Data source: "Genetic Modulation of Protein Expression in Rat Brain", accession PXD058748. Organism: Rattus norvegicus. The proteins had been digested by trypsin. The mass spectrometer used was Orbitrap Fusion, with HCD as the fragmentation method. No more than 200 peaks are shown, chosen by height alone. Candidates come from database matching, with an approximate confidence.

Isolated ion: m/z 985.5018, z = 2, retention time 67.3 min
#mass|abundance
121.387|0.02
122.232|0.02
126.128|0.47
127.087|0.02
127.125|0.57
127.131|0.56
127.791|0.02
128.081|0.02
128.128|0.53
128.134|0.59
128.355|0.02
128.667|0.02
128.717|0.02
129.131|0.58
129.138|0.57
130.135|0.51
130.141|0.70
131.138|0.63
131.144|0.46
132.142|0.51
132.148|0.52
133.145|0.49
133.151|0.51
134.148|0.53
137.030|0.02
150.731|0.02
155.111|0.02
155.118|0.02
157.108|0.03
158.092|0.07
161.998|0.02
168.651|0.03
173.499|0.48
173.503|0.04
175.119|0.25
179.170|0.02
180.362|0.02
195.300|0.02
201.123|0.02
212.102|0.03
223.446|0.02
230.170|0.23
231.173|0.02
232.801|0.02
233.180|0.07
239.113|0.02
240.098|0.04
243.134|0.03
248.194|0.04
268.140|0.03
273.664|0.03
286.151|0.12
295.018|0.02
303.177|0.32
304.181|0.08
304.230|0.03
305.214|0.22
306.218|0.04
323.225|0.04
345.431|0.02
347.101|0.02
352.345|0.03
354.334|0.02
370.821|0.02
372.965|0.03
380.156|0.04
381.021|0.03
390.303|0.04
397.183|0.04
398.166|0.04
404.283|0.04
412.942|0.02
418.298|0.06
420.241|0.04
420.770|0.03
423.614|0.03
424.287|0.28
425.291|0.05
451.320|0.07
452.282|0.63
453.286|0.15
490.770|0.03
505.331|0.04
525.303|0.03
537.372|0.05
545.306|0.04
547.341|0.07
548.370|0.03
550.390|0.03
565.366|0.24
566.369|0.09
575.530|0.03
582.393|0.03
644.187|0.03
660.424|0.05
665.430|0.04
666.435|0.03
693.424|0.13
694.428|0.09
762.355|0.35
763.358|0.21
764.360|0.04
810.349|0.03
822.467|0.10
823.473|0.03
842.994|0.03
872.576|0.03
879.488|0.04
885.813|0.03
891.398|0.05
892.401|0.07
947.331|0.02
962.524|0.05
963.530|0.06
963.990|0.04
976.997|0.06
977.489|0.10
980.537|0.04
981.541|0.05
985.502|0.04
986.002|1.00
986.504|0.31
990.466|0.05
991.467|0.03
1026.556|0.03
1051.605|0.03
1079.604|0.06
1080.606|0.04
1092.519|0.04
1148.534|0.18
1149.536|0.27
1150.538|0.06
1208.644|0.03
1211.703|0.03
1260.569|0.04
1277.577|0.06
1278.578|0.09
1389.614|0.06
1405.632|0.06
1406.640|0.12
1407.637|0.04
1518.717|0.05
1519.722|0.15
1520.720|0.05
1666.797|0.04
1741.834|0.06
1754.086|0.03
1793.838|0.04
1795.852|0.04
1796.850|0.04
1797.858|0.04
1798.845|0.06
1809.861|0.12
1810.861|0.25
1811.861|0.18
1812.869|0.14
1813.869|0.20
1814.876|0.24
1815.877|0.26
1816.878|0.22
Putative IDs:
1. (+304.21)-FLQEGTVEGC(+57.02)LEQR (very high)
Modified residues: a TMTpro tag on the N-terminus and carbamidomethylation on C10
Chemical formula: C78[13C]7H137N21[15N]2O28S
Bond coverage: 11 of 13
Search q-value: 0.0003
Observed mass: 1968.989 Da
Order not shown by the fragments: G9-C10, L11-E12
Ion assignments: 130.141 reporter ion; 131.138 reporter ion; 452.282 b1; 128.134 reporter ion; 129.131 reporter ion; 127.125 reporter ion; 129.138 reporter ion; 127.131 reporter ion; 134.148 reporter ion; 128.128 reporter ion; 132.148 reporter ion; 130.135 reporter ion; 133.151 reporter ion; 132.142 reporter ion; 133.145 reporter ion; 126.128 reporter ion; 131.144 reporter ion; 762.355 y6; 303.177 y2; 424.287 a1; 175.119 y1; 565.366 b2; 305.214 intact tag; 763.358 y6 isotope; 1148.534 y10; 453.286 b1 isotope; 693.424 b3; 286.151 y2-NH3; 822.467 b4; 694.428 b3 isotope; 566.369 b2 isotope; 1278.578 y11 isotope; 304.181 y2 isotope; 158.092 y1-NH3; 1405.632 y12; 1277.577 y11; 1079.604 b7; 990.466 y8; 891.398 y7; 425.291 a1 isotope; 1518.717 y13; 962.524 b6-H2O; 537.372 a2; 985.502 p++; 665.430 a3; 980.537 b6; 545.306 y4; 764.360 y6 2nd isotope; 1080.606 b7 isotope; 879.488 b5; 306.218 intact tag isotope; 243.134 internal-LE; 991.467 y8 isotope; 1208.644 b8; 666.435 a3 isotope; 823.473 b4 isotope; 1051.605 a7; 157.108 y1-H2O; 201.123 internal-TV; 347.101 internal-EGC(+57.02)